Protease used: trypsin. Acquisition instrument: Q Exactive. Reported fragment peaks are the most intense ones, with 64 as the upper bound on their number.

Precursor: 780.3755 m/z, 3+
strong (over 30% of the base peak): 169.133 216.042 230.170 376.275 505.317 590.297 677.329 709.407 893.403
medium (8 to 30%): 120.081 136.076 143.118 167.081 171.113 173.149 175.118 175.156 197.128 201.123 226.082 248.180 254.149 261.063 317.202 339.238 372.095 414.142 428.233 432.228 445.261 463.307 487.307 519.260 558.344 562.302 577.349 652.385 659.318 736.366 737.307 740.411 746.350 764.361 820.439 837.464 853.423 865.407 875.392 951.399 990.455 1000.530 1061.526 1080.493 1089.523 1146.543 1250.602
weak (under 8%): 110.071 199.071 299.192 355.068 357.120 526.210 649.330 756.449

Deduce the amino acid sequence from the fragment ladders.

With m/z 780.3755 and charge 3+, the precursor has a neutral mass of 2338.105 Da.

y series, read from the C-terminus, beginning at water plus a proton (19.018):
y1 376.275: +357.257 = K(+229.16)
y2 505.317: +129.042 = E
y3 652.385: +147.068 = F
y4 709.407: +57.022 = G
y5 837.464: +128.057 = Q
y6 1080.493: +243.029 = Y(+79.97)
y8 1250.602: +170.109 = perhaps A + V, or G + L/I (order unknown)
Whole peptide (MH+) minus the last y ion: 1088.51 = an unread stretch

b series, read from the N-terminus, beginning at a proton (1.007):
b1 317.202: +316.195 = S with the terminal +229.16
b2 432.228: +115.026 = D
b3 519.260: +87.032 = S
b4 590.297: +71.037 = A
b5 677.329: +87.032 = S
b6 764.361: +87.032 = S
b7 893.403: +129.042 = E
b8 990.455: +97.052 = P
b9 1089.523: +99.068 = V
b10 1146.543: +57.020 = G

From b 1146.543, y 1080.493 and the neutral mass: 113.08 = L/I

Record: peptide [TMT6plex]-SDSASSEPVGIY[Phospho]QGFEK[TMT6plex], matched; mass 2338.114 Da, calculated. The mass differences alone cannot distinguish L from I.

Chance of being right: 0.99
Ion assignments: 120.081 (imm. F), 136.076 (imm. Y), 143.118 (int(GI-CO)), 169.133 (int(PV-CO)), 171.113 (int(GI)), 197.128 (int(PV)), 216.042 (imm. Y(ph)), 230.170 (intact tag), 254.149 (int(PVG)), 317.202 (b1), 357.120 (int(IY[Phospho])), 372.095 (int(Y[Phospho]Q)), 376.275 (y1), 414.142 (int(GIY[Phospho])), 432.228 (b2), 487.307 (y2-H2O), 505.317 (y2), 519.260 (b3), 562.302 (a4), 590.297 (b4), 649.330 (a5), 652.385 (y3), 659.318 (b5-H2O), 677.329 (b5), 709.407 (y4), 736.366 (a6), 746.350 (b6-H2O), 764.361 (b6), 820.439 (y5-NH3), 837.464 (y5), 865.407 (a7), 875.392 (b7-H2O), 893.403 (b7), 990.455 (b8), 1061.526 (a9), 1080.493 (y6), 1089.523 (b9), 1146.543 (b10), 1250.602 (y8)